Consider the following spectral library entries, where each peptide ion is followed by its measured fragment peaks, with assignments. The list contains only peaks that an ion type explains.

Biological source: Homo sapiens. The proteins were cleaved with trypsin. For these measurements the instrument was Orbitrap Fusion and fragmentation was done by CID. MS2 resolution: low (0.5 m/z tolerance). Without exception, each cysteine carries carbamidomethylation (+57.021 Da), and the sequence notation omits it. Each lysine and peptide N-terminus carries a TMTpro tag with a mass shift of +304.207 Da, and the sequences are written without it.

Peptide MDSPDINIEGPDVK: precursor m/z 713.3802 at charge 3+
381.9 349 y4^2
410.3 300 y5^2
451.3 999 y1
452.3 171 y1 M+1
474.7 155 y6^2
482.4 87 b6^2
531.2 87 y7^2
539.4 197 b7^2
550.4 105 y2
588.4 68 y8^2
596.0 679 b8^2
638.2 62 b3
660.5 485 b9^2
665.5 38 y3
688.8 284 b10^2
751.1 27 y11^2
762.6 287 y4
763.5 67 y4 M+1
819.5 380 y5
820.5 126 y5 M+1
844.4 726 b13^2
850.4 60 b5
930.5 40 y6-H2O
948.6 283 y6
949.5 103 y6 M+1
963.5 183 b6
964.5 55 b6 M+1
1077.6 139 b7
1078.6 56 b7 M+1
1190.6 186 b8
1191.6 78 b8 M+1
1319.7 177 b9
1320.7 89 b9 M+1
1376.7 129 b10
1377.7 64 b10 M+1
ID confidence: near certain